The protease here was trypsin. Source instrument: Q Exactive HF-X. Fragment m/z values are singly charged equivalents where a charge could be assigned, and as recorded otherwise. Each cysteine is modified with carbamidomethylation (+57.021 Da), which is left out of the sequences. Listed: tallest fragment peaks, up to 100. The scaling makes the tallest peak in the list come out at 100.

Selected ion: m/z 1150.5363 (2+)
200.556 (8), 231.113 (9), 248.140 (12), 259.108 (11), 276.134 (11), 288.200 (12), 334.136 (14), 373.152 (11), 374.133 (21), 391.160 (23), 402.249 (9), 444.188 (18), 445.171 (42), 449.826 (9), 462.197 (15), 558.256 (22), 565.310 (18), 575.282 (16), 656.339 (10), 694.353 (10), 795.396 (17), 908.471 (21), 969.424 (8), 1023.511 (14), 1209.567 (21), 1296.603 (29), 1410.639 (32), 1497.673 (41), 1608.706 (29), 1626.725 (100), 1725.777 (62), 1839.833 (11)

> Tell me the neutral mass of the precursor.
2299.058 Da, obtained as 2 × (m/z − 1.00728).

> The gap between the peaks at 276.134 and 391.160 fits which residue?
For a gap of 115.026, the match is aspartate (D), with residue mass 115.027.

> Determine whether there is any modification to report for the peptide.
No.

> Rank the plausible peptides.
QFDALVESNSGEDLTEYNLR, probability 0.99

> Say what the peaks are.
288.200 -> y2, 402.249 -> y3, 565.310 -> y4, 694.353 -> y5, 795.396 -> y6, 908.471 -> y7, 1023.511 -> y8, 1209.567 -> y10, 1296.603 -> y11, 1410.639 -> y12, 1497.673 -> y13, 1626.725 -> y14, 1725.777 -> y15, 276.134 -> b2, 391.160 -> b3, 462.197 -> b4, 575.282 -> b5, 1608.706 -> y14-H2O, 259.108 -> b2-NH3, 373.152 -> b3-H2O, 374.133 -> b3-NH3, 444.188 -> b4-H2O, 445.171 -> b4-NH3, 558.256 -> b5-NH3, 656.339 -> b6-H2O, 248.140 -> a2, 334.136 -> FDA internal

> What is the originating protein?
NAD(P)H-quinone oxidoreductase subunit M (ndhM, B1XPU8, Picosynechococcus sp.), residues 52 to 71.

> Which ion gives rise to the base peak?
The m/z 1626.725 peak is y14, meaning the last 14 residues (ESNSGEDLTEYNLR), charge 1+.

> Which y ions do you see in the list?
y2, y3, y4, y5, y6, y7, y8, y10, y11, y12, y13, y14 and y15.

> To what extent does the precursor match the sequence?
Calculated m/z: 1150.5375; error: -1.0 ppm.